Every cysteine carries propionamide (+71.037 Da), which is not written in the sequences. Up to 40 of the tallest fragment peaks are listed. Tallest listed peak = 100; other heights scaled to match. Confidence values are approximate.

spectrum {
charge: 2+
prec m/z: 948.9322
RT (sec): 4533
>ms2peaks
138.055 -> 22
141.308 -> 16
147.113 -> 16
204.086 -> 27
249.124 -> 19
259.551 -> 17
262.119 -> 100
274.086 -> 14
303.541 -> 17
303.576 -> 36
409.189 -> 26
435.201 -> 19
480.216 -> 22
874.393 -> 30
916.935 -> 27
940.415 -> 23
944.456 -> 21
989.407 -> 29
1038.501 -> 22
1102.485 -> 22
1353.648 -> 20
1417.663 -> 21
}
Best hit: FNFATDVIDHWAGM(ox)EK
Probability correct: 99%
Calculated monoisotopic mass: 1895.8512 Da; Backbone bonds with an ion: 8 of 15; Residues whose order the peaks leave open: F1-N2, T5-V7, H10-A12, G13-E15
Peaks accounted for: 147.113 (y1); 262.119 (b2); 409.189 (b3); 480.216 (b4); 874.393 (y7); 916.935 (p-CH4SO++); 940.415 (p-NH3++); 989.407 (y8); 1038.501 (y9-CH4SO); 1102.485 (y9); 1353.648 (y12-CH4SO); 1417.663 (b12)

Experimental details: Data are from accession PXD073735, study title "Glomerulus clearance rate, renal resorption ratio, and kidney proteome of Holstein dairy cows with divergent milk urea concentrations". The material is from Bos taurus. The digestion used trypsin. The instrument was Q Exactive HF.